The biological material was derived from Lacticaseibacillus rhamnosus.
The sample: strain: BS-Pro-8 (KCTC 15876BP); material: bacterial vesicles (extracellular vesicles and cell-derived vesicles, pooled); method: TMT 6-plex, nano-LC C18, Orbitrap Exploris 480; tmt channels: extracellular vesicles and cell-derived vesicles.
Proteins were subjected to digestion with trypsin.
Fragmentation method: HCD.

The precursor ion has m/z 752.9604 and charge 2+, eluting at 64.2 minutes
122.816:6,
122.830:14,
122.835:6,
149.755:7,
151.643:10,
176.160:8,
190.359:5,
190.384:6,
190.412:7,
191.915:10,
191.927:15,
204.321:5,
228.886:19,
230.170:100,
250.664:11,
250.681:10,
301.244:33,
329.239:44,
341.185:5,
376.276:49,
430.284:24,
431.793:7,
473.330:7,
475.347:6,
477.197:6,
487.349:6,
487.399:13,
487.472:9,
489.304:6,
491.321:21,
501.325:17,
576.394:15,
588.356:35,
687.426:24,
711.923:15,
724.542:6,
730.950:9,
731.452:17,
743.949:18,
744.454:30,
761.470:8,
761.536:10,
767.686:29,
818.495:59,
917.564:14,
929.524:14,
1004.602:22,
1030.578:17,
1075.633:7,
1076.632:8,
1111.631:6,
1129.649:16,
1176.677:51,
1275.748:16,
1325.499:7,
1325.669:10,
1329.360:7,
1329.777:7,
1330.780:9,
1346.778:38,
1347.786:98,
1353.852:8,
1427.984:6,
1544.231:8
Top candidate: [TMT6plex]-VTASVGGQTVK[TMT6plex]
Assignment confidence: 99%
Modifications: a TMT 6/10/11-plex tag on the N-terminus and a TMT 6/10/11-plex tag on K11 | Monoisotopic mass: 1503.9026 Da | Precursor mass error: +2.4 ppm | Residues the ladder does not order: G7-Q8
Fragment assignments: 376.276 (y1) | 475.347 (y2) | 576.394 (y3) | 761.470 (y5) | 818.495 (y6) | 917.564 (y7) | 1004.602 (y8) | 1075.633 (y9) | 1176.677 (y10) | 329.239 (b1) | 430.284 (b2) | 501.325 (b3) | 588.356 (b4) | 687.426 (b5) | 744.454 (b6) | 929.524 (b8) | 1030.578 (b9) | 1129.649 (b10) | 1111.631 (b10-18) | 301.244 (a1) | 473.330 (a3) | 743.949 (precursor-18(2+)) | 230.170 (cleaved tag) | 1076.632 (y9 13C)